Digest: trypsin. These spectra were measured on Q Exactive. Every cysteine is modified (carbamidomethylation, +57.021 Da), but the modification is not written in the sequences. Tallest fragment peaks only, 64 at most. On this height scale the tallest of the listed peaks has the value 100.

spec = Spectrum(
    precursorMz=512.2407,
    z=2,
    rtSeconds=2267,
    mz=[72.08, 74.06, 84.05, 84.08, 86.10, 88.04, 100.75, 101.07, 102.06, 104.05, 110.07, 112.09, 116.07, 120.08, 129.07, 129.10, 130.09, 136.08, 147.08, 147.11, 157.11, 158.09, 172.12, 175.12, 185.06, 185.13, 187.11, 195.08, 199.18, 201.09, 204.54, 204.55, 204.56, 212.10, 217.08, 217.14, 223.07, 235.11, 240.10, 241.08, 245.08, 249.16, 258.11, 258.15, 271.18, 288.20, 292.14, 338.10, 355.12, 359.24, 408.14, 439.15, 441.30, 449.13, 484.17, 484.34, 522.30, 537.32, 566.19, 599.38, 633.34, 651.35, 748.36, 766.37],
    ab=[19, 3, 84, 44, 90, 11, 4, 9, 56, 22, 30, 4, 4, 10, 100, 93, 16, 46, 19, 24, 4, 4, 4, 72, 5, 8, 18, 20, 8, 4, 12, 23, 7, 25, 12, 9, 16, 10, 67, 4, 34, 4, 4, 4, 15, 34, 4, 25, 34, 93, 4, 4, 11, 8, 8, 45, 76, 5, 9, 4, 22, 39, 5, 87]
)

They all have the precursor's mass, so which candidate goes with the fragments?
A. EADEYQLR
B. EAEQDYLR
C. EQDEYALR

(C)
Totals of matched b and y ions: 3 for A, 3 for B and 7 for C.

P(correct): 99%
Fragment assignments: 175.12 = y1+; 288.20 = y2+; 359.24 = y3+; 522.30 = y4+; 651.35 = y5+; 766.37 = y6+; 258.11 = b2+; 157.11 = y1-H2O+; 158.09 = y1-NH3+; 271.18 = y2-NH3+; 633.34 = y5-H2O+; 748.36 = y6-H2O+; 240.10 = b2-H2O+; 241.08 = b2-NH3+; 355.12 = b3-H2O+; 484.17 = b4-H2O+; 102.06 = a1+; 185.13 = internal-AL; 217.08 = internal-DE-CO; 235.11 = internal-YA; 245.08 = internal-DE; 408.14 = internal-DEY; 84.05 = immonium E-H2O; 86.10 = immonium L/I; 88.04 = immonium D; 101.07 = immonium Q; 112.09 = immonium R-NH3; 136.08 = immonium Y